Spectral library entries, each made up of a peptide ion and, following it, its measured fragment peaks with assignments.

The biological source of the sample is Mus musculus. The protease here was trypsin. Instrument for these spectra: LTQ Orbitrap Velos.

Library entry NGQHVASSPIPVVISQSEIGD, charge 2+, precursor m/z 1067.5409
101.071 7 imm Q
110.071 19 imm H
120.081 7
126.055 8
136.076 7
138.055 15
169.134 38 int. PV-CO
171.113 7 int. VA
181.061 8
185.092 6 int. SP
185.165 8 int. VI-CO
191.067 8 y2
197.129 70 int. PV
198.088 9 int. SQ-H2O
199.071 7 int. SE-H2O
201.123 7 int. IS
204.087 7
213.160 9 int. VI
215.139 8
216.098 40 int. SQ
217.082 23 int. SE
237.135 8 int. HV
268.202 7
285.120 19 int. SQS-H2O
296.197 76 int. PVV
300.131 7 b3
303.130 12 int. SQS
304.151 12 y3
311.171 7
327.130 8 int. QSE-H2O
330.165 13 int. SEI
345.140 8 int. QSE
381.286 10
409.195 13 a4
409.281 18 int. IPVV
414.162 22
420.162 9 b4-NH3
430.703 8
432.173 16 int. SQSE
437.189 52 b4
439.709 8
496.292 9
508.264 27 a5
519.232 11 b5-NH3
527.247 10
536.258 70 b5
544.778 35 b11 2+
579.299 6 a6
590.266 8 b6-NH3
594.313 16 b12 2+
607.295 44 b6
643.848 8 b13 2+
676.316 12 b7-H2O
694.325 19 b7
745.339 16
746.330 11
763.348 32 b8-H2O
781.359 35 b8
860.398 9 b9-H2O
963.501 15 b19-H2O 2+
974.475 10 b10-NH3
991.496 100 b10
1187.619 18 b12
1286.684 15 b13
How sure: high, 99%